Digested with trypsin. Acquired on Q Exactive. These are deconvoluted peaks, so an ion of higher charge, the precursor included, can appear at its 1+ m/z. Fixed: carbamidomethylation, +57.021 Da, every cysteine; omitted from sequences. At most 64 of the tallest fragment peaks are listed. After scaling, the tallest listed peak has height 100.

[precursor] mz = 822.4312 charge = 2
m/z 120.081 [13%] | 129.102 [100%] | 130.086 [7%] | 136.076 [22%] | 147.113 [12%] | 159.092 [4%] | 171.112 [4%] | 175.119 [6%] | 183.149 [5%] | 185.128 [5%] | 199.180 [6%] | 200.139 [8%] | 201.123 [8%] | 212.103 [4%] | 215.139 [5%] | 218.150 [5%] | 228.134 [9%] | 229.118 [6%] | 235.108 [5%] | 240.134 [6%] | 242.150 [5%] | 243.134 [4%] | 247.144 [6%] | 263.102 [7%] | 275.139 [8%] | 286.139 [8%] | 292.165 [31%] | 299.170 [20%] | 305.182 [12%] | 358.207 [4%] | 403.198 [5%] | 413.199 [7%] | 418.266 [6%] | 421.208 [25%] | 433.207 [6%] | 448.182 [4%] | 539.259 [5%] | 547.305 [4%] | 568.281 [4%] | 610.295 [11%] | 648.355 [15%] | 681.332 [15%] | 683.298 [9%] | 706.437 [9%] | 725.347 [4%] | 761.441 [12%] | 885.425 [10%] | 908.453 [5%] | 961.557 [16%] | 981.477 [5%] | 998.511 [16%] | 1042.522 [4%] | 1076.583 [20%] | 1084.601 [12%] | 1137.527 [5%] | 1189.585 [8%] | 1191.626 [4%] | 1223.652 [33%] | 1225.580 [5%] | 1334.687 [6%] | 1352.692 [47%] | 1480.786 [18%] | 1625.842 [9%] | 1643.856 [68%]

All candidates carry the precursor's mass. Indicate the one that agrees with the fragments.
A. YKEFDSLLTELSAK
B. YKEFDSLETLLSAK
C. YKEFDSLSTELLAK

Best fit: A

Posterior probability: 99%
Ion assignments:
120.081	F immonium
129.102	y1-H2O
130.086	y1-NH3
136.076	Y immonium
147.113	y1
200.139	y2-H2O
201.123	y2-NH3
215.139	int LT
218.150	y2
235.108	int FD-CO
243.134	int EL
263.102	int FD
275.139	b2-NH3
292.165	b2
305.182	y3
403.198	b3-H2O
418.266	y4
421.208	b3
433.207	b7-H2O 2+
547.305	y5
568.281	b4
648.355	y6
683.298	b5
761.441	y7
961.557	y9
1076.583	y10
1223.652	y11
1334.687	y12-H2O
1352.692	y12
1480.786	y13
1643.856	prec